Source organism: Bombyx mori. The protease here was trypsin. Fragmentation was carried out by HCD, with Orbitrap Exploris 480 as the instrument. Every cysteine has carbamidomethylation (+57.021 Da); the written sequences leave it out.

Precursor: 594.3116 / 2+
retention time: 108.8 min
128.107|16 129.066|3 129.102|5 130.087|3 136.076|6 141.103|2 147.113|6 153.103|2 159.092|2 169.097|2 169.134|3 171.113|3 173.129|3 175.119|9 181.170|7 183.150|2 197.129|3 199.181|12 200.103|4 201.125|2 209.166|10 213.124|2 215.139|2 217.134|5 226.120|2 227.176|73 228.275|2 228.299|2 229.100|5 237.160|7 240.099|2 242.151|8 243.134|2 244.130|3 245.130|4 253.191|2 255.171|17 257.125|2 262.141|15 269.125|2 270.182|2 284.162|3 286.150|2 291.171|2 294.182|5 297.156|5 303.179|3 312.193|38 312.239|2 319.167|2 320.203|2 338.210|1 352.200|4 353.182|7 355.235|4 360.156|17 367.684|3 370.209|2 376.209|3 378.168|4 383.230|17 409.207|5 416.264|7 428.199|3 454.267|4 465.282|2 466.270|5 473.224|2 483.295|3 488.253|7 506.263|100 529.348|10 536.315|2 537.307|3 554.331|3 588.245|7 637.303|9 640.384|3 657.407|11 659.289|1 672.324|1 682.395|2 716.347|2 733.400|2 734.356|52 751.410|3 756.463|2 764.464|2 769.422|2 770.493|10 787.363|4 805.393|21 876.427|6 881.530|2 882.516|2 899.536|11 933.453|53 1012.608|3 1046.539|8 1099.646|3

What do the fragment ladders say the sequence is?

Precursor (2+) at m/z 594.3116: neutral mass 1186.609 Da.

The y series goes from the C-terminus, and its starting value is water plus a proton (19.018):
y1 147.113: +128.095 = K
y2 262.141: +115.028 = D
y3 409.207: +147.066 = F
y4 506.263: +97.056 = P
y5 637.303: +131.040 = M
y6 734.356: +97.053 = P
y7 805.393: +71.037 = A
y8 876.427: +71.034 = A
y9 933.453: +57.026 = G
y10 1046.539: +113.086 = L/I
Step from the final y ion to the whole peptide (MH+): 141.08 = V with the terminal +42.01

b ions in order from the N-terminus, measured from a proton (1.007):
b? 255.171: +254.164 = a gap of unknown composition
b? 312.193: +57.022 = G
b? 383.230: +71.037 = A
b? 454.267: +71.037 = A

The peptide in the match is (+42.01)-VLGAAPMPFDK, at 1186.606 Da by calculation. The ladders do not distinguish L from I.

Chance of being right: 0.90
What each peak is: 506.263 y4+, 227.176 a2+, 933.453 y9+, 734.356 y6+, 312.193 b3+, 805.393 y7+, 360.156 int. PFD, 383.230 b4+, 255.171 b2+, 262.141 y2+, 637.303 y5+, 1046.539 y10+, 242.151 int. LGA, 237.160 b2-H2O+, 488.253 y4-H2O+, 147.113 y1+, 876.427 y8+, 409.207 y3+, 229.100 int. PM, 217.134 int. PF-CO, 129.102 y1-H2O+, 297.156 int. GAAP, 294.182 b3-H2O+, 245.130 int. PF, 355.235 a4+, 454.267 b5+, 200.103 int. GAA, 171.113 int. LG, 130.087 y1-NH3+, 244.130 y2-H2O+, 129.066 int. GA, 367.684 y6++, 716.347 y6-H2O+, 473.224 int. PMPF, 169.097 int. AP, 141.103 int. AP-CO